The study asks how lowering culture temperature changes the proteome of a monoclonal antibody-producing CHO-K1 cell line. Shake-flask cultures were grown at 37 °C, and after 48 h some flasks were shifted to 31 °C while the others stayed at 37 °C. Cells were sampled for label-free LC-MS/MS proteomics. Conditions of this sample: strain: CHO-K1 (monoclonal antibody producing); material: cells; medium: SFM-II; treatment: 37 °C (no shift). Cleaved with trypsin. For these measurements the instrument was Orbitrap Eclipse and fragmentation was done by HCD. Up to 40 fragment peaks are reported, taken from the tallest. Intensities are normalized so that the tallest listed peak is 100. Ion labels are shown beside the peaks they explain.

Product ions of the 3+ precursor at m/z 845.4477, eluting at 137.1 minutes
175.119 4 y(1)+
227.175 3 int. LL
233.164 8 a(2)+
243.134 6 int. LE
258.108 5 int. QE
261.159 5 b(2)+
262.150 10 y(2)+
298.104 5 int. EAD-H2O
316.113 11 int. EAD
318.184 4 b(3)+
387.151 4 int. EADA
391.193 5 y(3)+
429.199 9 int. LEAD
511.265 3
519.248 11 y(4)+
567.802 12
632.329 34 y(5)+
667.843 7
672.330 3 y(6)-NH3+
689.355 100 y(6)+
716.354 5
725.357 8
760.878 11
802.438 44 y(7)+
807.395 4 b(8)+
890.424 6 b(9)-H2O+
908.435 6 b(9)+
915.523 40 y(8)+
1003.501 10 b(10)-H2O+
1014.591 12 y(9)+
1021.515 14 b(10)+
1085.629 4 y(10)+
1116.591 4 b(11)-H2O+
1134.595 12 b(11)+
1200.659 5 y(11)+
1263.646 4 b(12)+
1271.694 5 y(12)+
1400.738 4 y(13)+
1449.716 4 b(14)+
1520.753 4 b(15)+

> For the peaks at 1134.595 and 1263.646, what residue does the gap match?
The gap comes to 129.051. The residue that fits is glutamate (E), residue mass 129.043.

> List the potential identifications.
FLGATTDTTLLEADAVLLGLQESR
Posterior probability: 99%